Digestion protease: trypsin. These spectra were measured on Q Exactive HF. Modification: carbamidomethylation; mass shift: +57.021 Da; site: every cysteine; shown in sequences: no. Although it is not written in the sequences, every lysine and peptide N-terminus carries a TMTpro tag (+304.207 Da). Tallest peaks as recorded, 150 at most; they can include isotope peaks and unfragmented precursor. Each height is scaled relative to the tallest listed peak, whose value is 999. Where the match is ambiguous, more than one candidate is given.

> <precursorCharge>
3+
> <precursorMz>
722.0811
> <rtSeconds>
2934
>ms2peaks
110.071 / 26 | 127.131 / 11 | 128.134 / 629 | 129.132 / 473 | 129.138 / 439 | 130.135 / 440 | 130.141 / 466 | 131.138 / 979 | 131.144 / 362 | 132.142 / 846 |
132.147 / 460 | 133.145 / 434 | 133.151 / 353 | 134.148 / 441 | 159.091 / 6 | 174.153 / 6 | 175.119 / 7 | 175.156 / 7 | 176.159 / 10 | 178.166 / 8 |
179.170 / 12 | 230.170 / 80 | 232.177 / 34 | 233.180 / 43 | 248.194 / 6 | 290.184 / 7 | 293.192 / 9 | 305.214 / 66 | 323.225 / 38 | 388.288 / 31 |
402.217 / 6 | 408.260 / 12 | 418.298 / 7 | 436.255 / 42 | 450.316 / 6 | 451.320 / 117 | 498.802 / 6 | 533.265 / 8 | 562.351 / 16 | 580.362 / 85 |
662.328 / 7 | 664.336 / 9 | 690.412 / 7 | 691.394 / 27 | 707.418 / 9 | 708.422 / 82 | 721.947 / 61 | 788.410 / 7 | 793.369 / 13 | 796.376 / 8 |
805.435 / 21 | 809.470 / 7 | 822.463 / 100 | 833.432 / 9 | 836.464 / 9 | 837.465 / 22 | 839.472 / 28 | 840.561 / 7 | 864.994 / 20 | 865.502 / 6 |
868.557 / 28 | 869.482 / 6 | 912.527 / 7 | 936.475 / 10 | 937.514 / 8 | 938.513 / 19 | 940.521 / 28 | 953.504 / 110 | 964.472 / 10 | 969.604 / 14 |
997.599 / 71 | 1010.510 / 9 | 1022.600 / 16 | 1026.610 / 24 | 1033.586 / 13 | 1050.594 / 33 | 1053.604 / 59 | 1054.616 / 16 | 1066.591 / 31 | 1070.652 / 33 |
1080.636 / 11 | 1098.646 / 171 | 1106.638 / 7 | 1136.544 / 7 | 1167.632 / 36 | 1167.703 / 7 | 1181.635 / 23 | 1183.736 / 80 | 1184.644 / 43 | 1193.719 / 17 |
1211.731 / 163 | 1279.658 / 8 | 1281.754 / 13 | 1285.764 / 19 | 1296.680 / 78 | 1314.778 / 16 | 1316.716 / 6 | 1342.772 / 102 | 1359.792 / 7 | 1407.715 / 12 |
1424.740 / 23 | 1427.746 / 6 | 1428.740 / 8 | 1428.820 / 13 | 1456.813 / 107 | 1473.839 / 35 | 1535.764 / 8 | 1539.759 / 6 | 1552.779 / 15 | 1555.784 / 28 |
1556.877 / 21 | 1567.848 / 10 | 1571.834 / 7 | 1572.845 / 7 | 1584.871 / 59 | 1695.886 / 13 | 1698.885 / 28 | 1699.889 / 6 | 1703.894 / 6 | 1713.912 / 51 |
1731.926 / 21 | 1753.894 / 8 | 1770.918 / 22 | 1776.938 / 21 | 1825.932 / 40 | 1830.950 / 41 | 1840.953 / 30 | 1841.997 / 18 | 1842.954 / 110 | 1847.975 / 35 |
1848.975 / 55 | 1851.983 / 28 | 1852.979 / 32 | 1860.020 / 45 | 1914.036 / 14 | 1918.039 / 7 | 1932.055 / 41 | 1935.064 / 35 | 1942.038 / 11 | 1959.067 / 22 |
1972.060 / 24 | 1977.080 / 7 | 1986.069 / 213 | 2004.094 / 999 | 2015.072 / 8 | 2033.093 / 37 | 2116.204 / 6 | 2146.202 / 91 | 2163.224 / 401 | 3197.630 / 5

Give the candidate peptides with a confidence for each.
MKETIMNQEK
Match confidence: confident

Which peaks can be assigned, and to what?
127.131	reporter ion
128.134	reporter ion
129.132	reporter ion
129.138	reporter ion
130.135	reporter ion
130.141	reporter ion
131.138	reporter ion
131.144	reporter ion
132.142	reporter ion
132.147	reporter ion
133.145	reporter ion
133.151	reporter ion
134.148	reporter ion
305.214	cleaved tag
408.260	a1
436.255	b1
451.320	y1
562.351	y2-H2O
580.362	y2
690.412	y3-H2O
691.394	y3-NH3
708.422	y3
805.435	y4-NH3
822.463	y4
840.561	a2
864.994	y9++
865.502	y9++ isotope
868.557	b2
936.475	y5-NH3
953.504	y5
969.604	a3
997.599	b3
1066.591	y6
1070.652	a4
1080.636	b4-H2O
1098.646	b4
1167.632	y7
1183.736	a5
1193.719	b5-H2O
1211.731	b5
1279.658	y8-NH3
1296.680	y8
1314.778	a6
1342.772	b6
1428.820	a7
1456.813	b7
1556.877	a8
1567.848	b8-NH3
1584.871	b8
1713.912	b9

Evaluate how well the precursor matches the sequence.
Using the theoretical m/z of 722.0811, one obtains an error of +0.1 ppm.

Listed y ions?
y1, y2, y3, y4, y5, y6, y7, y8 and y9.

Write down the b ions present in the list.
b1, b2, b3, b4, b5, b6, b7, b8 and b9.